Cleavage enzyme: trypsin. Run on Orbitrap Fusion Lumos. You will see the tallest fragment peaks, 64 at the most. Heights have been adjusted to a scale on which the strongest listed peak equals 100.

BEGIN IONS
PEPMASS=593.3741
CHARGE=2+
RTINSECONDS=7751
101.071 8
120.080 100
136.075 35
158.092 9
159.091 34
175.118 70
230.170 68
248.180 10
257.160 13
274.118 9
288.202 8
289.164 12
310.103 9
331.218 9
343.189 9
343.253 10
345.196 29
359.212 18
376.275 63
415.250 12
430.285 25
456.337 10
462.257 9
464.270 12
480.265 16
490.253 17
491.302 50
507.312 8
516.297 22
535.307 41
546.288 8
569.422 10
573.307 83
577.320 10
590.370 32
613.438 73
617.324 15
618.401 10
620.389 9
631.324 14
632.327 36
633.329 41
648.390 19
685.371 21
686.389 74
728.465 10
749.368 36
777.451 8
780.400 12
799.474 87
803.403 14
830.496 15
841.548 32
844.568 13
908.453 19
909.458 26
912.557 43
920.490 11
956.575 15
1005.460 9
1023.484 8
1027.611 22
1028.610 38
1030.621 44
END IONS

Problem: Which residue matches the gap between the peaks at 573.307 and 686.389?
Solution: A gap of 113.082 fits leucine or isoleucine (L/I), residue mass 113.084.

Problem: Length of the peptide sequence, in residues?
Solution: The peptide is 8 residues long.

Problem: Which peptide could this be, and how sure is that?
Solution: {"(+229.16)-DIDILIVR": "99%"}

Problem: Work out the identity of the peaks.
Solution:
158.092  y1-NH3
175.118  y1
230.170  whole tag
257.160  y2-NH3
345.196  b1
430.285  a2
573.307  b3
613.438  y5
686.389  b4
728.465  y6
799.474  b5
841.548  y7
912.557  b6

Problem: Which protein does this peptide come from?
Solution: Isocitrate dehydrogenase [NAD] subunit, mitochondrial (IDH3G, A0ABI7VT04), residues 158 to 165.